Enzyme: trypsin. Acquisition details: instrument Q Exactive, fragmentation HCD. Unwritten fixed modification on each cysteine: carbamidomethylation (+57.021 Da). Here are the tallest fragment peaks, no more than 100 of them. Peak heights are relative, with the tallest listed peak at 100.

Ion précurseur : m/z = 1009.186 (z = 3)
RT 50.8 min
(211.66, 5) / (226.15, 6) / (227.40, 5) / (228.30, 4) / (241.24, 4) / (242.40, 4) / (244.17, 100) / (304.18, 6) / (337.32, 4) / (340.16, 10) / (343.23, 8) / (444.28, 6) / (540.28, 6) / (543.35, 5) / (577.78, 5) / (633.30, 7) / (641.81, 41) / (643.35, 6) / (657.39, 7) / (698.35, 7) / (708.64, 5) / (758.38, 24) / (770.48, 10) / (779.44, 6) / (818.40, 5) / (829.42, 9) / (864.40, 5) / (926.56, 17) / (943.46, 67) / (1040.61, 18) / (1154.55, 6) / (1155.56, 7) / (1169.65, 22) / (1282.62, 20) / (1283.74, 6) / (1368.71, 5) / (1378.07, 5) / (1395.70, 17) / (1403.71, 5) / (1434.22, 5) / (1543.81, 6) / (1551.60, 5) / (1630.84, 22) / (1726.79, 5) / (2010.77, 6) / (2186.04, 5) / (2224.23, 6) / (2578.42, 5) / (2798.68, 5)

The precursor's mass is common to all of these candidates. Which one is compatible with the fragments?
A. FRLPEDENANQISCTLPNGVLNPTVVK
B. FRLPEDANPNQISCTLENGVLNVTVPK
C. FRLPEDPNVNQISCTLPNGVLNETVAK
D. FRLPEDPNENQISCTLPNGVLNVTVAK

Result: B, FRLPEDANPNQISCTLENGVLNVTVPK.

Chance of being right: 0.99
Fragment matches:
m/z 226.15: y2-H2O
m/z 244.17: y2
m/z 304.18: b2
m/z 340.16: int(PNQ)
m/z 343.23: y3
m/z 444.28: y4
m/z 540.28: int(PNQIS)
m/z 543.35: y5
m/z 577.78: b10^2
m/z 633.30: b11-NH3^2
m/z 641.81: b11^2
m/z 643.35: b5
m/z 657.39: y6
m/z 698.35: b12^2
m/z 758.38: b6
m/z 770.48: y7
m/z 829.42: b7
m/z 926.56: y9
m/z 943.46: b8
m/z 1040.61: y10
m/z 1154.55: b10
m/z 1169.65: y11
m/z 1282.62: b11
m/z 1395.70: b12
m/z 1543.81: y14
m/z 1630.84: y15
m/z 1726.79: b15-NH3